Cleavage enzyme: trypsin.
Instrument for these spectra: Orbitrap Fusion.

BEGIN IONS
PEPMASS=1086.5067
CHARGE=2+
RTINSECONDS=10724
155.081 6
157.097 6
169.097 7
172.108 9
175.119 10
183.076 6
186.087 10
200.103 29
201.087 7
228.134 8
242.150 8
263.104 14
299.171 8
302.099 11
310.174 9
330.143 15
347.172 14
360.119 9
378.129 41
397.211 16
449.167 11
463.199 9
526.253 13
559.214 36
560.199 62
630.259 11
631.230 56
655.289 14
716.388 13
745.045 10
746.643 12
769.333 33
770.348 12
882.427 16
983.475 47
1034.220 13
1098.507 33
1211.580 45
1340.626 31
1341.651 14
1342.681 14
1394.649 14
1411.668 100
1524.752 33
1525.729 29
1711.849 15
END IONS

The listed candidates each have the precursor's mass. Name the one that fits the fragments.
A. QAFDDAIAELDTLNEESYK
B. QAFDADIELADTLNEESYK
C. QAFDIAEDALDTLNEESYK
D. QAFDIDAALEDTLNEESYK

The peptide is QAFDDAIAELDTLNEESYK (A). b and y ions matched: 14 for A, 12 for B, 11 for C and 12 for D.

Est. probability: 99%
Peak labels:
172.11: a(2)+
183.08: b(2)-NH3+
200.10: b(2)+
201.09: int. AE
228.13: int. LN
263.10: int. FD
302.10: int. DDA
310.17: y(2)+
330.14: b(3)-NH3+
347.17: b(3)+
378.13: int. FDD
397.21: y(3)+
449.17: int. AFDD
526.25: y(4)+
559.21: b(5)-H2O+
560.20: b(5)-NH3+
630.26: b(6)-H2O+
631.23: b(6)-NH3+
655.29: y(5)+
769.33: y(6)+
882.43: y(7)+
983.48: y(8)+
1098.51: y(9)+
1211.58: y(10)+
1340.63: y(11)+
1394.65: y(12)-NH3+
1411.67: y(12)+
1524.75: y(13)+